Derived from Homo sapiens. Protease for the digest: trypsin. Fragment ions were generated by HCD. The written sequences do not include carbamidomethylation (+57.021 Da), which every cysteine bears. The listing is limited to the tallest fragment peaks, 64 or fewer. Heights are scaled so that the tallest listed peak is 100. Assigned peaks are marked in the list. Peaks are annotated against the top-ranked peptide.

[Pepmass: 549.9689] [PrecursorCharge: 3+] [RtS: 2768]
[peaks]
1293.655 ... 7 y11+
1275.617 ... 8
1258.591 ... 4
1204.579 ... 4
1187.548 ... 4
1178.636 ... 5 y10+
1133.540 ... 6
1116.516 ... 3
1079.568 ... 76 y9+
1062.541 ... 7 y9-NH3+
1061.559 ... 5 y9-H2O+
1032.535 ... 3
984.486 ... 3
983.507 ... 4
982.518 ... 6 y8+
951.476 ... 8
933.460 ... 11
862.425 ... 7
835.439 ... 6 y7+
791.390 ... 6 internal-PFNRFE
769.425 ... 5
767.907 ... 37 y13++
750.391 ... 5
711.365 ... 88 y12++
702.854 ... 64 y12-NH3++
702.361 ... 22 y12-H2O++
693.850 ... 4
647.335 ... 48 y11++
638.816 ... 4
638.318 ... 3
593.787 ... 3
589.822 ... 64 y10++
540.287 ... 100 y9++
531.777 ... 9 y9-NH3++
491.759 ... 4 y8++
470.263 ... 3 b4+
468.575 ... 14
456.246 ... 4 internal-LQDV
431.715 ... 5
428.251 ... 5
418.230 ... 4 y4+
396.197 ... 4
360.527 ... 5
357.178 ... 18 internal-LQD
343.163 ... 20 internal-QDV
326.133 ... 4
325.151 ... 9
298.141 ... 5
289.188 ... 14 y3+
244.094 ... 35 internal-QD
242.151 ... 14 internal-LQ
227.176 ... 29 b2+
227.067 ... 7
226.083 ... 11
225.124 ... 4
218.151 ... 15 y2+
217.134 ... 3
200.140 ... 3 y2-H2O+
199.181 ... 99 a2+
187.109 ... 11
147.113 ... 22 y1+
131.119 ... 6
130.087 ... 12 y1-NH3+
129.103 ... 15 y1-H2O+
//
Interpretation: ILQDVPFNRFEAAK
How sure: almost certain, 99%
Other possibilities: none found
Elemental formula: C76H118N20O21
Monoisotopic mass: 1646.8780 Da
Cleavages seen: 11 of 13
Protein: Protein zyg-11 homolog B (ZYG11B, Q9C0D3)
Residues: 437-450
Neutral mass: 1646.885 Da